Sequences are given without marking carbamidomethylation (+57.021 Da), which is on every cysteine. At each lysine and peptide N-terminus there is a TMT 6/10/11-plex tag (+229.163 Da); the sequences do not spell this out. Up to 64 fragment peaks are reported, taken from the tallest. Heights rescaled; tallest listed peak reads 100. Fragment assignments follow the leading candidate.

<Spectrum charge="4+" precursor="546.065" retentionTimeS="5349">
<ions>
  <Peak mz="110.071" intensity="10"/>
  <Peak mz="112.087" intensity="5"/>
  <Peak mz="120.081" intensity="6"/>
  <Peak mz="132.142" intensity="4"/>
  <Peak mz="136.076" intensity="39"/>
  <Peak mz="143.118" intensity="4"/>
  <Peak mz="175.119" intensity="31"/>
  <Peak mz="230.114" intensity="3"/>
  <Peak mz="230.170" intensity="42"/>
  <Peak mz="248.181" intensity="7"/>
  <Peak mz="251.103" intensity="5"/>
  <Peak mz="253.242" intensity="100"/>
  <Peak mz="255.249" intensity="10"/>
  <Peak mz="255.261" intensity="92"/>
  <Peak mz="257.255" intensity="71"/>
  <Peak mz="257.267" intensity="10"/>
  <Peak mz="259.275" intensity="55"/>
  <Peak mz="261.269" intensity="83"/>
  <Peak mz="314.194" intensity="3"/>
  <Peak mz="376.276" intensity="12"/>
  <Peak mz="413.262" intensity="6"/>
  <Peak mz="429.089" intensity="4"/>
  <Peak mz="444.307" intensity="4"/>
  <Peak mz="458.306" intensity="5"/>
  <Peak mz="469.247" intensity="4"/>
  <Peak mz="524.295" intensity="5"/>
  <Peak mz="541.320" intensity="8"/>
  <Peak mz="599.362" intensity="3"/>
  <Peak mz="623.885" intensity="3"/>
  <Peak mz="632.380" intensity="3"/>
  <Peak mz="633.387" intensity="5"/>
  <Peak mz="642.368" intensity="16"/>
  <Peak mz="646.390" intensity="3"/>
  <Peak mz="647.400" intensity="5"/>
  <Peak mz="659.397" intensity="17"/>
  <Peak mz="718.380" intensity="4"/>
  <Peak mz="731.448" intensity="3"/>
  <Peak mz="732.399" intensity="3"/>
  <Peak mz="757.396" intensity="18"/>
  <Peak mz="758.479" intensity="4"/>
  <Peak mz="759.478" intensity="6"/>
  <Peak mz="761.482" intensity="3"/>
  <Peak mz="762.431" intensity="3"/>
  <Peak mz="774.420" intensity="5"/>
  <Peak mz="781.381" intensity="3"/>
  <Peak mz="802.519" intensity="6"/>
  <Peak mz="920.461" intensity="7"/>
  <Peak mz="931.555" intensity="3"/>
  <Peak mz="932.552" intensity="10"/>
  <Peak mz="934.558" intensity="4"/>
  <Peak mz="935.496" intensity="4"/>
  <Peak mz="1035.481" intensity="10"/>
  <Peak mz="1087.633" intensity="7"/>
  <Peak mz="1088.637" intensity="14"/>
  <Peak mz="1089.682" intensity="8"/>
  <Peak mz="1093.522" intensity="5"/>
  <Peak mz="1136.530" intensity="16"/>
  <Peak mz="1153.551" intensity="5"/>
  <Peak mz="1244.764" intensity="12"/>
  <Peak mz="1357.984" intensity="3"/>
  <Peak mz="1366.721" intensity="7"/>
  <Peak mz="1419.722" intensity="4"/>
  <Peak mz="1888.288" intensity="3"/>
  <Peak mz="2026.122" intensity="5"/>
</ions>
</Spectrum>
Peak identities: 112.087 = imm(R-NH3), 136.076 = imm(Y), 175.119 = y1, 230.170 = intact tag, 314.194 = y2-NH3, 413.262 = y3-NH3, 458.306 = b5²⁺, 469.247 = y7²⁺, 541.320 = y4-NH3, 642.368 = y5-NH3, 659.397 = y5, 757.396 = y6-NH3, 774.420 = y6, 802.519 = b4, 920.461 = y7-NH3, 1035.481 = y8-NH3, 1136.530 = y9-NH3, 1153.551 = y9, 1244.764 = b8, 1419.722 = y12-NH3
Peptide candidates:
* SKAGLLTDYDTQVRR, probability 99%
Mods: only the fixed ones
Explained intensity: 30%
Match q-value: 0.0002
Order taken from the database: S1-G4, T7-D8, T11-R14

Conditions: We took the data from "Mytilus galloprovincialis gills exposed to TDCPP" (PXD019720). Sampled organism(s): Mytilus galloprovincialis. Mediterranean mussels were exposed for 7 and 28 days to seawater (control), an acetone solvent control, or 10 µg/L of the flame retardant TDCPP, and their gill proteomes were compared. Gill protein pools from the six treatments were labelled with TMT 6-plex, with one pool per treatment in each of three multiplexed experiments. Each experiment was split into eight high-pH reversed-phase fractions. Sample conditions: run type: fraction series; material: gills; mixed conditions: control, solvent control (acetone) and TDCPP 10 µg/L at 7 and 28 days; extract: high pH reversed-phase peptide fraction; fraction: fraction 6. Protease for the digest: trypsin. The data come from LTQ Orbitrap Elite.